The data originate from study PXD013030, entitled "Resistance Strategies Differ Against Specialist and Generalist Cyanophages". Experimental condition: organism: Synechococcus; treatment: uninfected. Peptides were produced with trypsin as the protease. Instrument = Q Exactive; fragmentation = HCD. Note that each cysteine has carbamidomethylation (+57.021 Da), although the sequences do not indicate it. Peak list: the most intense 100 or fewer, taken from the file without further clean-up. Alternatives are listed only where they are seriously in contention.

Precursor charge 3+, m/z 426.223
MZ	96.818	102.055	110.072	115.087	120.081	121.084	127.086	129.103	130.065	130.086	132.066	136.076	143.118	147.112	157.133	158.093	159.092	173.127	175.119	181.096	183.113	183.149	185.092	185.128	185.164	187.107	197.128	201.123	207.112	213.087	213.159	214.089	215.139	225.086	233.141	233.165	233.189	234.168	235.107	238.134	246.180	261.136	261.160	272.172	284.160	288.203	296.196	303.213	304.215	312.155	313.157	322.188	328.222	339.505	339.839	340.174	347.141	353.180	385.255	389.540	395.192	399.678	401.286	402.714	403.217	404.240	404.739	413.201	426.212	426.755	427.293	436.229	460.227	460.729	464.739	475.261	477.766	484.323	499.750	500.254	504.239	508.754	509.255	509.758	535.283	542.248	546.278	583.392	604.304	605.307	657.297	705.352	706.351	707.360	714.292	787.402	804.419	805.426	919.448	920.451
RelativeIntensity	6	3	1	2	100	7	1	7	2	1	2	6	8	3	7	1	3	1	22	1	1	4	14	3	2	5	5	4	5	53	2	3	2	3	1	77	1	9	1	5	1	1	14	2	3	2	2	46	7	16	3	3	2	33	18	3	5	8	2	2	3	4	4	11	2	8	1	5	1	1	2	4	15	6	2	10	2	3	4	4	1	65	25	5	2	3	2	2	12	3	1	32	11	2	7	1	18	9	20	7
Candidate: FLPDVTEGDKR
Confidence: high
Runners-up: none
Modified residues: none; Monoisotopic mass: 1275.6459 Da; Cleavages seen: 8 of 10; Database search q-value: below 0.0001
Labelled peaks: {"102.055": "imm E", "120.081": "imm F", "121.084": "imm F iso1", "158.093": "y1-NH3", "173.127": "int VT-CO", "175.119": "y1", "183.113": "int VT-H2O", "185.092": "int PD-CO", "201.123": "int VT", "213.087": "int PD", "214.089": "int PD iso1", "233.165": "a2", "234.168": "a2 iso1", "238.134": "y4 2+", "261.160": "b2", "303.213": "y2", "304.215": "y2 iso1", "312.155": "int PDV", "313.157": "int PDV iso1", "339.505": "y9 3+", "339.839": "y9 3+ iso1", "340.174": "y9 3+ iso2", "353.180": "y6 2+", "402.714": "y7 2+", "403.217": "y7 2+ iso1", "413.201": "int PDVT", "460.227": "y8 2+", "460.729": "y8 2+ iso1", "475.261": "y4", "499.750": "y9-H2O 2+", "500.254": "y9-H2O 2+ iso1", "508.754": "y9 2+", "509.255": "y9 2+ iso1", "509.758": "y9 2+ iso2", "542.248": "int PDVTE", "604.304": "y5", "605.307": "y5 iso1", "705.352": "y6", "706.351": "y6 iso1", "707.360": "y6 iso2", "804.419": "y7", "805.426": "y7 iso1", "919.448": "y8", "920.451": "y8 iso1"}